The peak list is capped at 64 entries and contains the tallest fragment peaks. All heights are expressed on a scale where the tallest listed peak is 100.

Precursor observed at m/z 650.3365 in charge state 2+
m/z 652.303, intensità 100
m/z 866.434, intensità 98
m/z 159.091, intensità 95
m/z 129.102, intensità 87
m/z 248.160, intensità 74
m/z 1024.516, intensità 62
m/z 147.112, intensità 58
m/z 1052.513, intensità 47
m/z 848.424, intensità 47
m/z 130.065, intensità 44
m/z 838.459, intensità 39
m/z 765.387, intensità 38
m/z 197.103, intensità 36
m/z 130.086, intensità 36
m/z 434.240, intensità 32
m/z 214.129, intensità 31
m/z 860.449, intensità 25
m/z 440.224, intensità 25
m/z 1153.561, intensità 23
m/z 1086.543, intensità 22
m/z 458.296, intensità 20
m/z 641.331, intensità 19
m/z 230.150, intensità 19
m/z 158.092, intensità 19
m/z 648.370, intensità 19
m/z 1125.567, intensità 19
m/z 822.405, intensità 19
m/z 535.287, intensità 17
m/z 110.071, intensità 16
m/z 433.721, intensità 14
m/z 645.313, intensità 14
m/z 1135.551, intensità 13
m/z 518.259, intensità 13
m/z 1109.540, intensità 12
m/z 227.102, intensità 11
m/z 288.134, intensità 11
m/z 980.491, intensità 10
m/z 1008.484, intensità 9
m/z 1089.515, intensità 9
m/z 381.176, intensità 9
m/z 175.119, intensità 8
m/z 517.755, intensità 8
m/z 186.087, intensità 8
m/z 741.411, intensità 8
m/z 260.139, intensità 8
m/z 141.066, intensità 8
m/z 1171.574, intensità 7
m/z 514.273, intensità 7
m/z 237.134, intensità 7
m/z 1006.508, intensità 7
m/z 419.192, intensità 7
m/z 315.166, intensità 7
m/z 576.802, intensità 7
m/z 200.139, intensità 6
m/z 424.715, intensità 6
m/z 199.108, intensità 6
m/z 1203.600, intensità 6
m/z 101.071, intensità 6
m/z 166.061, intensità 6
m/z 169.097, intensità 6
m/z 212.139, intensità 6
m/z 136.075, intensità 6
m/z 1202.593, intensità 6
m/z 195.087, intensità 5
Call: GRPEPDITWTK
How sure: 0.99
Next best: none
Modified residues: none
Error: -2.7 ppm
Intensity explained: 76%
Taxon: Homo sapiens
Peak annotations:
m/z 652.303, intensità 100 [b6]
m/z 866.434, intensità 98 [b8]
m/z 159.091, intensità 95 [imm(W)]
m/z 129.102, intensità 87 [y1-H2O]
m/z 248.160, intensità 74 [y2]
m/z 1024.516, intensità 62 [a9]
m/z 147.112, intensità 58 [y1]
m/z 1052.513, intensità 47 [b9]
m/z 848.424, intensità 47 [b8-H2O]
m/z 130.065, intensità 44 [?]
m/z 838.459, intensità 39 [?]
m/z 765.387, intensità 38 [b7]
m/z 197.103, intensità 36 [b2-NH3]
m/z 130.086, intensità 36 [y1-NH3]
m/z 434.240, intensità 32 [y3]
m/z 214.129, intensità 31 [b2]
m/z 860.449, intensità 25 [y7]
m/z 440.224, intensità 25 [b4]
m/z 1153.561, intensità 23 [b10]
m/z 1086.543, intensità 22 [y9]
m/z 458.296, intensità 20 [?]
m/z 641.331, intensità 19 [precursor-H2O(2+)]
m/z 230.150, intensità 19 [y2-H2O]
m/z 158.092, intensità 19 [?]
m/z 648.370, intensità 19 [y5]
m/z 1125.567, intensità 19 [a10]
m/z 822.405, intensità 19 [?]
m/z 535.287, intensità 17 [y4]
m/z 110.071, intensità 16 [?]
m/z 433.721, intensità 14 [b8(2+)]
m/z 645.313, intensità 14 [?]
m/z 1135.551, intensità 13 [b10-H2O]
m/z 518.259, intensità 13 [y4-NH3]
m/z 1109.540, intensità 12 [?]
m/z 227.102, intensità 11 [internal-PE]
m/z 288.134, intensità 11 [internal-TW]
m/z 980.491, intensità 10 [?]
m/z 1008.484, intensità 9 [?]
m/z 1089.515, intensità 9 [?]
m/z 381.176, intensità 9 [?]
m/z 175.119, intensità 8 [?]
m/z 517.755, intensità 8 [b9-H2O(2+)]
m/z 186.087, intensità 8 [?]
m/z 741.411, intensità 8 [?]
m/z 260.139, intensità 8 [b5-H2O(2+)]
m/z 141.066, intensità 8 [?]
m/z 1171.574, intensità 7 [?]
m/z 514.273, intensità 7 [?]
m/z 237.134, intensità 7 [?]
m/z 1006.508, intensità 7 [?]
m/z 419.192, intensità 7 [?]
m/z 315.166, intensità 7 [?]
m/z 576.802, intensità 7 [?]
m/z 200.139, intensità 6 [?]
m/z 424.715, intensità 6 [b8-H2O(2+)]
m/z 199.108, intensità 6 [internal-PE-CO]
m/z 1203.600, intensità 6 [?]
m/z 101.071, intensità 6 [?]
m/z 166.061, intensità 6 [?]
m/z 169.097, intensità 6 [?]
m/z 212.139, intensità 6 [?]
m/z 136.075, intensità 6 [?]
m/z 1202.593, intensità 6 [?]
m/z 195.087, intensità 5 [?]

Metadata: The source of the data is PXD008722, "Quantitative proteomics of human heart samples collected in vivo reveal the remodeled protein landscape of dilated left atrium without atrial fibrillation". The sample was taken from Homo sapiens. Sample conditions: material: right atrium biopsy; clinical group: mitral valve regurgitation; fraction: 3. Enzyme used for proteolysis: trypsin. The peptide ions were fragmented by HCD; the mass spectrometer was Q Exactive.